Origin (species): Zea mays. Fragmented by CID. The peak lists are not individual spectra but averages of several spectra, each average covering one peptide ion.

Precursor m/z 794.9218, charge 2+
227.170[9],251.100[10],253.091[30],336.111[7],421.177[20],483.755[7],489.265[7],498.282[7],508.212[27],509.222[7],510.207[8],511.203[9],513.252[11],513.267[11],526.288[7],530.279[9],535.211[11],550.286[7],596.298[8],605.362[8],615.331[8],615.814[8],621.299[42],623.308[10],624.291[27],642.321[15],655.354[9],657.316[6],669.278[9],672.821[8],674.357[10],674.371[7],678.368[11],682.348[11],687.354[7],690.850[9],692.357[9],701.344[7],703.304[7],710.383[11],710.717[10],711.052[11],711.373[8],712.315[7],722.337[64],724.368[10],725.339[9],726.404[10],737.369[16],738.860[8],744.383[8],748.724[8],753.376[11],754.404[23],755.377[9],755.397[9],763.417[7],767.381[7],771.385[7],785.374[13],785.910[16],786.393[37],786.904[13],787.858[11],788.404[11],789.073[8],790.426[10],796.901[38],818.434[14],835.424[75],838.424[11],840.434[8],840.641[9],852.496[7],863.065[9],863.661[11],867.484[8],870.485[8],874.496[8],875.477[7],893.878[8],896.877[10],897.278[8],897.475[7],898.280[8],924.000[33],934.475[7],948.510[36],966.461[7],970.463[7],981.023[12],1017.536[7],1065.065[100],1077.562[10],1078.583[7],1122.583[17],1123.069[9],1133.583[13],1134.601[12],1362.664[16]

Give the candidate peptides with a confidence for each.
ILDNGQLLTLSMDR
Match confidence: 0.99

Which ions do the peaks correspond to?
835.424 = y7 | 722.337 = y6 | 621.299 = y5 | 786.393 = precursor-NH3 2+ | 948.510 = y8 | 508.212 = y4 | 624.291 = b6-NH3 | 754.404 = b7 | 421.177 = y3 | 1362.664 = y12 | 785.910 = precursor-H2O 2+ | 737.369 = b7-NH3 | 786.904 = precursor-NH3 2+ isotope | 1133.583 = y10 | 1134.601 = y10 isotope | 513.267 = b5 | 726.404 = a7 | 623.308 = b6-H2O | 227.170 = b2 | 530.279 = y9-NH3 2+ | 755.397 = b7 isotope | 615.331 = y11-H2O 2+ | 867.484 = b8 | 672.821 = y12-H2O 2+ | 615.814 = y11-NH3 2+ | 509.222 = y4 isotope

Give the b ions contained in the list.
b2, b5, b7 and b8.

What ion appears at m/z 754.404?
m/z 754.404 = b7; the first 7 residues (ILDNGQL), charge 1+.

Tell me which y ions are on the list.
y3, y4, y5, y6, y7, y8, y10 and y12.